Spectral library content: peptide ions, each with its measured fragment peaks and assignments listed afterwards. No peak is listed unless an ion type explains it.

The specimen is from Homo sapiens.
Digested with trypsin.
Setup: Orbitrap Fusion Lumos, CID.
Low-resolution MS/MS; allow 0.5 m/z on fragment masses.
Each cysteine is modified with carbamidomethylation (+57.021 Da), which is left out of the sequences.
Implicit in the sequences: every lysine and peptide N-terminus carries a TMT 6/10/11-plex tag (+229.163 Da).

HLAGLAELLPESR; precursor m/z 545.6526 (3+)
244.63 2 y4++
262.18 2 y2
361.21 8 b5++
391.19 1 y3
396.85 14 b6++
457.84 2 y8++
461.32 43 b7++
488.28 71 y4
489.29 5 y4 M+1
517.89 100 b8++
574.40 69 b9++
601.40 24 y5
602.33 2 y5 M+1
608.40 2 b4
714.48 10 y6
715.45 2 y6 M+1
721.51 4 b5
792.54 3 b6
843.52 9 y7
914.50 3 y8
921.55 2 b7
1034.62 2 b8
1147.77 1 b9
Conf.: high

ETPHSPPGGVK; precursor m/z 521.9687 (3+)
343.91 6 y5++
376.40 7 y1
391.51 10 b5++
392.57 100 y6++
435.58 11 y7++
516.36 65 parent-H2O+++
589.42 2 y4
686.49 8 y5
694.45 6 b4
763.40 1 b5-H2O
781.43 20 b5
Conf.: high

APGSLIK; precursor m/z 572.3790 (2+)
273.23 16 a1
301.24 36 b1
376.30 17 y1
422.27 7 y6++
489.43 8 y2
542.37 3 b4
563.42 8 parent-H2O++
602.51 3 y3
655.48 5 b5
689.56 3 y4
746.49 4 y5
768.56 9 b6
825.58 1 y6-H2O
843.63 100 y6
844.57 5 y6 M+1
Conf.: high